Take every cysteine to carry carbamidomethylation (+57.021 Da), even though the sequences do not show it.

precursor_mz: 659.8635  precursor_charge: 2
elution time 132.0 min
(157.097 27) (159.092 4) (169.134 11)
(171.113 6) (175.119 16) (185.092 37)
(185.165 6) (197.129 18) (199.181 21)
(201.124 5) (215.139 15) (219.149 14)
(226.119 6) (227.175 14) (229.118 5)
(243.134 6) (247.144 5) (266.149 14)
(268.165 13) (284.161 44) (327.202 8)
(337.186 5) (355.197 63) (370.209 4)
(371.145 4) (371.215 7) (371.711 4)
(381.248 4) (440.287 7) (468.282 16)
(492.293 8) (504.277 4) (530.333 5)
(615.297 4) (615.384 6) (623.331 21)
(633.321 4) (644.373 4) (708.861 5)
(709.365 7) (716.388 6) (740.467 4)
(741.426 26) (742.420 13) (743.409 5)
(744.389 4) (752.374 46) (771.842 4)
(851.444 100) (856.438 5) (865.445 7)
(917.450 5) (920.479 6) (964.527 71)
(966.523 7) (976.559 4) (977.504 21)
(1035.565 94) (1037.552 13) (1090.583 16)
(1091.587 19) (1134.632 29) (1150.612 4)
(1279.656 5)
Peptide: SPVAIVEMAFVR, probability 99%
Modifications: none | Calculated monoisotopic mass: 1317.7115 Da | Precursor error: +0.7 ppm | Share of listed intensity explained: 69% | Bond coverage: 8 of 11 | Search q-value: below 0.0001 | Measured neutral mass: 1317.712 Da | Residues whose order the peaks leave open: S1-P2, A9-V11
Fragment ions:
(157.097 27)[a2] (159.092 4)[none] (169.134 11)[int(PV-CO)]
(171.113 6)[int(VA)] (175.119 16)[y1] (185.092 37)[b2]
(185.165 6)[none] (197.129 18)[int(PV)] (199.181 21)[none]
(201.124 5)[int(VE-CO)] (215.139 15)[none] (219.149 14)[int(FV-CO)]
(226.119 6)[none] (227.175 14)[none] (229.118 5)[int(VE)]
(243.134 6)[none] (247.144 5)[int(FV)] (266.149 14)[b3-H2O]
(268.165 13)[int(PVA)] (284.161 44)[b3] (327.202 8)[a4]
(337.186 5)[b4-H2O] (355.197 63)[b4] (370.209 4)[none]
(371.145 4)[none] (371.215 7)[none] (371.711 4)[none]
(381.248 4)[int(PVAI)] (440.287 7)[a5] (468.282 16)[b5]
(492.293 8)[y4] (504.277 4)[none] (530.333 5)[none]
(615.297 4)[none] (615.384 6)[none] (623.331 21)[y5]
(633.321 4)[none] (644.373 4)[none] (708.861 5)[none]
(709.365 7)[none] (716.388 6)[none] (740.467 4)[none]
(741.426 26)[none] (742.420 13)[none] (743.409 5)[none]
(744.389 4)[none] (752.374 46)[y6] (771.842 4)[none]
(851.444 100)[y7] (856.438 5)[none] (865.445 7)[none]
(917.450 5)[none] (920.479 6)[none] (964.527 71)[y8]
(966.523 7)[none] (976.559 4)[none] (977.504 21)[none]
(1035.565 94)[y9] (1037.552 13)[none] (1090.583 16)[none]
(1091.587 19)[none] (1134.632 29)[y10] (1150.612 4)[none]
(1279.656 5)[none]

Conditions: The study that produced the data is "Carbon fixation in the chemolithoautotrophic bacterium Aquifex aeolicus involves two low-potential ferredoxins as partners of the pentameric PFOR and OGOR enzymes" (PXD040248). The sample was prepared from Aquifex aeolicus. Experimental condition: strain: VF5; material: cells; medium: SME mineral medium with H2/CO2 and thiosulfate; time: late exponential phase; extract: soluble fraction. The proteins underwent trypsin digestion. The instrument was Q Exactive, and the fragmentation method was HCD.